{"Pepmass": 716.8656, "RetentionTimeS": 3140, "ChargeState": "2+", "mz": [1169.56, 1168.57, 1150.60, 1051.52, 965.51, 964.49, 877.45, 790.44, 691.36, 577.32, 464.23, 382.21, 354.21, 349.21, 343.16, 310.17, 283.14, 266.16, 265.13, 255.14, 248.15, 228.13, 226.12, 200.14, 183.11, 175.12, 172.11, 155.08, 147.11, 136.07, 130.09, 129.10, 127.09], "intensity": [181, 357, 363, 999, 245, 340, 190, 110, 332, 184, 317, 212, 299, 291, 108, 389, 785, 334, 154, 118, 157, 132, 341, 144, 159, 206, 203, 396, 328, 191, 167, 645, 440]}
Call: GPQVSSSVNLDTTK (0.99)
Mods: none
Elemental formula: C59H101N17O24
Monoisotopic mass: 1431.7205 Da
Share of listed intensity explained: 79%
Bonds covered: 11 of 13
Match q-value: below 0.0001
From protein: AHNAK nucleoprotein (Ahnak, A0ABK0LFP9)
Residues: 5394-5407
Taxon: Rattus norvegicus
Neutral mass: 1431.717 Da
Order not fixed by the main ion series: G1-P2
Peak labels: y(1) (147.11), y(3) (349.21), y(4) (464.23), y(5) (577.32), y(6) (691.36), y(7) (790.44), y(8) (877.45), y(9) (964.49), y(10) (1051.52), y(11) (1150.60), b(2) (155.08), b(3) (283.14), b(4) (382.21), y(1)-H2O (129.10), y(1)-NH3 (130.09), b(3)-H2O (265.13), b(12)-NH3 (1168.57), a(2) (127.09), a(3) (255.14), a(4) (354.21), internal QV-CO (200.14), internal PQ (226.12), internal QV (228.13), internal NLD (343.16)

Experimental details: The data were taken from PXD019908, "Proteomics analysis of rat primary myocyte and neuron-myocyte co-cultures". Material from Rattus norvegicus was analysed. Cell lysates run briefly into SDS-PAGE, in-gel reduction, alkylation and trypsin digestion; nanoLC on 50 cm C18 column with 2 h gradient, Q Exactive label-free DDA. The enzyme used for digestion was trypsin. Spectrometer: Q Exactive.